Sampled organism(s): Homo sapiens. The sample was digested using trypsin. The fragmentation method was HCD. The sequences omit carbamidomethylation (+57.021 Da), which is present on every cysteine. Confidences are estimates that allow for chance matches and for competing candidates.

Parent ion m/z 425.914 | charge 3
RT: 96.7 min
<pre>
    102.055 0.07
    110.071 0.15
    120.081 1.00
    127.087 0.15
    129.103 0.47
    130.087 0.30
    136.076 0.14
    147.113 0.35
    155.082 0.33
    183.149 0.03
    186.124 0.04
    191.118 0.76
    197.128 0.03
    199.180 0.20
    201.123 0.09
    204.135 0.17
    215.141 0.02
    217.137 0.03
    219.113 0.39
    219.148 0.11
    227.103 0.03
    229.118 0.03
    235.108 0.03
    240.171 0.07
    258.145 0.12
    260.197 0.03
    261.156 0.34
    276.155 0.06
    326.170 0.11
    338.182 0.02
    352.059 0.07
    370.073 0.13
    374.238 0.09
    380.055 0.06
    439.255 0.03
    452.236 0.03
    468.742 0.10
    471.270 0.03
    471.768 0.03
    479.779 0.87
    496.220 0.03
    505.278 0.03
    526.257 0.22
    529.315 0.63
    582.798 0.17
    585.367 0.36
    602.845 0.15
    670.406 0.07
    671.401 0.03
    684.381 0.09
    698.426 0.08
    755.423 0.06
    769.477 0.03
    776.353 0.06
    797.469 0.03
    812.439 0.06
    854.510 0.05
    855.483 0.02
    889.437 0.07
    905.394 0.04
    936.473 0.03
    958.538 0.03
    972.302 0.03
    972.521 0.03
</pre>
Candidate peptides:
  AFVPRTVMIGGK	0.99
Modified residues: none
Elemental formula: C58H98N16O14S
Cleavages seen: 8 of 11
Source protein: Glycogen phosphorylase, brain form (PYGB, P11216)
Neutral mass: 1274.720 Da
Peak assignments:
<pre>
    102.055 0.07 ?
    110.071 0.15 ?
    120.081 1.00 F immonium
    127.087 0.15 ?
    129.103 0.47 y1-18
    130.087 0.30 y1-17
    136.076 0.14 ?
    147.113 0.35 y1
    155.082 0.33 ?
    183.149 0.03 ?
    186.124 0.04 y2-18
    191.118 0.76 a2
    197.128 0.03 int(VP)
    199.180 0.20 ?
    201.123 0.09 int(TV)
    204.135 0.17 y2
    215.141 0.02 ?
    217.137 0.03 ?
    219.113 0.39 b2
    219.148 0.11 ?
    227.103 0.03 ?
    229.118 0.03 ?
    235.108 0.03 ?
    240.171 0.07 ?
    258.145 0.12 ?
    260.197 0.03 ?
    261.156 0.34 y3
    276.155 0.06 ?
    326.170 0.11 ?
    338.182 0.02 ?
    352.059 0.07 ?
    370.073 0.13 ?
    374.238 0.09 y4
    380.055 0.06 ?
    439.255 0.03 ?
    452.236 0.03 ?
    468.742 0.10 ?
    471.270 0.03 y9-17^2
    471.768 0.03 y9-17^2 13C
    479.779 0.87 y9^2
    496.220 0.03 ?
    505.278 0.03 y5
    526.257 0.22 ?
    529.315 0.63 y10^2
    582.798 0.17 ?
    585.367 0.36 ?
    602.845 0.15 y11^2
    670.406 0.07 ?
    671.401 0.03 ?
    684.381 0.09 ?
    698.426 0.08 ?
    755.423 0.06 ?
    769.477 0.03 ?
    776.353 0.06 ?
    797.469 0.03 ?
    812.439 0.06 ?
    854.510 0.05 ?
    855.483 0.02 ?
    889.437 0.07 ?
    905.394 0.04 ?
    936.473 0.03 ?
    958.538 0.03 y9
    972.302 0.03 ?
    972.521 0.03 ?
</pre>